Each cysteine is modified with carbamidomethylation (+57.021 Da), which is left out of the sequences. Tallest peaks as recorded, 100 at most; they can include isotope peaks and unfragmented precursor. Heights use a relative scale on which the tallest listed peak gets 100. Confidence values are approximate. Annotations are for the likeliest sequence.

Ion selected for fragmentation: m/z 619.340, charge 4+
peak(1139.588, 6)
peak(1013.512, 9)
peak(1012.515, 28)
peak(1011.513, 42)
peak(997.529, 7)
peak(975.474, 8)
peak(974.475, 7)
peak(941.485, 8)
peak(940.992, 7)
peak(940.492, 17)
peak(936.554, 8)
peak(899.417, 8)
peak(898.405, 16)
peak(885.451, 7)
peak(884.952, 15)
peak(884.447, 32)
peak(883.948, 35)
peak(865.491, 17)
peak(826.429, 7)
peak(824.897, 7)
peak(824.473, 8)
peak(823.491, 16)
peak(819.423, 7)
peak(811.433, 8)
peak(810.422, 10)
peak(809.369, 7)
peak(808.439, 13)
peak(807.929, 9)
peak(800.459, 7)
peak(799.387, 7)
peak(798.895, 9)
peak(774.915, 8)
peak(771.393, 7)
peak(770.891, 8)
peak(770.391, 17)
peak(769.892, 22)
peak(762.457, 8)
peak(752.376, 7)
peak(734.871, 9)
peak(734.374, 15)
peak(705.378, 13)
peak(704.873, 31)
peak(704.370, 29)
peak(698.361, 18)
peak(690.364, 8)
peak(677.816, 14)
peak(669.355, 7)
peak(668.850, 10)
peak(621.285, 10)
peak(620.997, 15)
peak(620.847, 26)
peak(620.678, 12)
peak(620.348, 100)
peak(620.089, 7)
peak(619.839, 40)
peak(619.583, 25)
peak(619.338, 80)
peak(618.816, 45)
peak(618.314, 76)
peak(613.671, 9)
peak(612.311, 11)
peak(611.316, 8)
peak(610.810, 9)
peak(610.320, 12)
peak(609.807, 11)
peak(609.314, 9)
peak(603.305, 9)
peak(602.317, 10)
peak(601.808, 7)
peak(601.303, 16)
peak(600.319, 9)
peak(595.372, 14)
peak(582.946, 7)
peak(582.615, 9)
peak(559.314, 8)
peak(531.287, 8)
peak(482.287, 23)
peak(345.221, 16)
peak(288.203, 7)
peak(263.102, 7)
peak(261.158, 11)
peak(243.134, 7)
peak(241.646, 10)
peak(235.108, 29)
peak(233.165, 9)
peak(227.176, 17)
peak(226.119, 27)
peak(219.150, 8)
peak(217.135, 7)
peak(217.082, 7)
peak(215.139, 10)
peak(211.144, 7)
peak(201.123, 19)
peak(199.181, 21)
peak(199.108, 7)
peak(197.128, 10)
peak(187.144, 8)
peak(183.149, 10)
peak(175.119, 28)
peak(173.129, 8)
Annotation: 175.119 = y1 | 241.646 = y4 2+ | 345.221 = y3 | 482.287 = y4 | 595.372 = y5 | 603.305 = b11-H2O 2+ | 612.311 = b11 2+ | 619.338 = parent 4+ | 619.583 = parent 4+ isotope | 619.839 = parent 4+ 2nd isotope | 620.089 = parent 4+ 3rd isotope | 668.850 = b12 2+ | 669.355 = b12 2+ isotope | 704.370 = b13 2+ | 704.873 = b13 2+ isotope | 705.378 = b13 2+ 2nd isotope | 769.892 = b14 2+ | 770.391 = b14 2+ isotope | 770.891 = b14 2+ 2nd isotope | 771.393 = b14 2+ 3rd isotope | 823.491 = y7 | 826.429 = b15 2+ | 883.948 = b16 2+ | 884.447 = b16 2+ isotope | 884.952 = b16 2+ 2nd isotope | 885.451 = b16 2+ 3rd isotope | 936.554 = y8 | 940.492 = b17 2+ | 940.992 = b17 2+ isotope | 941.485 = b17 2+ 2nd isotope
Sequences that fit:
* ETRPRPSQPSSLAMLDLLHVAR, confident, 99%
Formula: C106H180N34O32S
Calculated monoisotopic mass: 2473.3224 Da
Matched intensity: 36%
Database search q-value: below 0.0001
Taxon: Homo sapiens
Order taken from the database: E1-S11, V20-A21

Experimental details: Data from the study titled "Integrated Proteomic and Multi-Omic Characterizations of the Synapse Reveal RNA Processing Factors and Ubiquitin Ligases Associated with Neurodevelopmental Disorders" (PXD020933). Species listed for the study: Homo sapiens and Mus musculus. Experimental condition: strain: hiPSC-derived induced neurons; material: induced neurons; time: 3 weeks; extract: postsynaptic density fraction. Peptides were generated by digestion with trypsin. Instrument: Q Exactive; fragmentation: HCD.